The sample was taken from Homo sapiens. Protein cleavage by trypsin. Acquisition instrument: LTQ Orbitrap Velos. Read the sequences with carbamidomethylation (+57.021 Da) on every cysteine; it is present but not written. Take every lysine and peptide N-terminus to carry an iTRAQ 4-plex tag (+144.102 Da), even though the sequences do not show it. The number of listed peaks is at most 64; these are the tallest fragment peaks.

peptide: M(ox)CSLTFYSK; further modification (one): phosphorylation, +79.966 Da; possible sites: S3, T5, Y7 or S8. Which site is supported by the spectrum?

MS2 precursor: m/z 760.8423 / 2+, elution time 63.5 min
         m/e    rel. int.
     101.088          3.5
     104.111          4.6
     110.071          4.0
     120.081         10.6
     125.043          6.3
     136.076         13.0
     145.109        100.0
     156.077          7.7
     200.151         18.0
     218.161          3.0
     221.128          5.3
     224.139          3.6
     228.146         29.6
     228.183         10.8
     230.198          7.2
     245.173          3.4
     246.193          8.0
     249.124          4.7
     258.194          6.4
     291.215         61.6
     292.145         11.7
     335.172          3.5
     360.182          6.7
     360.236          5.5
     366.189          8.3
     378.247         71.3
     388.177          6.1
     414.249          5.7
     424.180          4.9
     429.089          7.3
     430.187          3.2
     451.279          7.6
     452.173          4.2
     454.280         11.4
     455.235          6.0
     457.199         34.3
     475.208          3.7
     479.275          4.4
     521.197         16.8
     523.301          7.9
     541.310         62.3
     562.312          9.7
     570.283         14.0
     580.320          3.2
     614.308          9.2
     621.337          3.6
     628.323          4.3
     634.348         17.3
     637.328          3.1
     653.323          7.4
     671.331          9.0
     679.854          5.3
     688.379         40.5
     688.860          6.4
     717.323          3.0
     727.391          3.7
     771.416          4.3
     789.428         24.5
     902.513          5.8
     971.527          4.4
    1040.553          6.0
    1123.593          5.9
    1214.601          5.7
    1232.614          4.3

The modification resides on S3; written in full, M(ox)CS(ph)LTFYSK. On the basis of y5 at 789.428 and y6 at 902.513, the site that fits is S3, not T5. y3 at 541.310, y4 at 688.379 and y5 at 789.428 can be matched with the modification on S3, but not with it on Y7. ion(s): y2 at 378.247, y3 at 541.310 and y4 at 688.379 | fits: S3 | does not fit: S8.

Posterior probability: 99%
Ions assigned:
* 291.215 = y1 +K
* 378.247 = y2 +S
* 541.310 = y3 +Y
* 688.379 = y4 +F
* 789.428 = y5 +T
* 902.513 = y6 +L
* 292.145 = b1 +M(ox)
* 452.173 = b2 +C
* 360.236 = y2-H2O
* 523.301 = y3-H2O
* 771.416 = y5-H2O
* 971.527 = y7-H3PO4
* 388.177 = b2-CH4SO
* 521.197 = b3-H3PO4
* 424.180 = a2
* 221.128 = internal TF-CO
* 249.124 = internal TF
* 120.081 = F immonium
* 136.076 = Y immonium
* 145.109 = tag ion